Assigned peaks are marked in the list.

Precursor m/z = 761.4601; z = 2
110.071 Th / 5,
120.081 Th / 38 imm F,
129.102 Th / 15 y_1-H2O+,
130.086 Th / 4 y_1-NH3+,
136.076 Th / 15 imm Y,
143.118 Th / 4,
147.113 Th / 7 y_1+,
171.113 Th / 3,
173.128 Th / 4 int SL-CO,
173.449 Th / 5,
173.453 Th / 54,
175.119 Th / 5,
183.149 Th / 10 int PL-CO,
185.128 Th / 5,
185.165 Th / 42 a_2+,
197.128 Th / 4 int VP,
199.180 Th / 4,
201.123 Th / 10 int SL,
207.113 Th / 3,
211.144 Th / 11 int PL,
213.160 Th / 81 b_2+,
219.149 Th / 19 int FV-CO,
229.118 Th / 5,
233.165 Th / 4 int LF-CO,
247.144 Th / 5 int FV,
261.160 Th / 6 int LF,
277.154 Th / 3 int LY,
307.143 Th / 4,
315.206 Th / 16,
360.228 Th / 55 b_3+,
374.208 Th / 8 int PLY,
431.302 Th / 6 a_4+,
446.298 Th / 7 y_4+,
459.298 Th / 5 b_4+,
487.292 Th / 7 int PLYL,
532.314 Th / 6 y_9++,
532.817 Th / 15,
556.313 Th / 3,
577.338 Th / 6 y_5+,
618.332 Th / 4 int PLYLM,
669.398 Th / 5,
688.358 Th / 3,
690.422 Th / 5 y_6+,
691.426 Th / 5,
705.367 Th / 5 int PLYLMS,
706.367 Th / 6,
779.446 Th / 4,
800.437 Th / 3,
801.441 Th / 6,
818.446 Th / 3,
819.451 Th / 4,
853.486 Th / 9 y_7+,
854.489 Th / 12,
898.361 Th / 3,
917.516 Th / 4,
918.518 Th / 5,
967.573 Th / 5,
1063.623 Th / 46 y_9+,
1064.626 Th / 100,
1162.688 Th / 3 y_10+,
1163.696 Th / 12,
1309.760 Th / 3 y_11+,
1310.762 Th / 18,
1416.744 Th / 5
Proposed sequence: VLFVPLYLMSLVK
ID confidence: 0.99
Also possible: n/a
Elemental formula: C76H124N14O16S; Theoretical neutral mass: 1520.9040 Da; Precursor error: +1.1 ppm; Backbone bonds with an ion: 8 of 12; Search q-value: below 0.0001; From protein: Hydrogenase-4 component E, membrane-subunit (hyfE, A0AA86E3B2); Protein positions: 69-81; Order taken from the database: V1-L2, P5-L6, S10-V12

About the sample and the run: Organisms in this study: Sulfurospirillum multivorans and Sulfurospirillum cavolei NBRC 109482. Experimental condition: material: cells; extract: crude extract, short SDS gel cleanup. The protease used was trypsin. How were the spectra acquired? On Orbitrap Fusion, using HCD.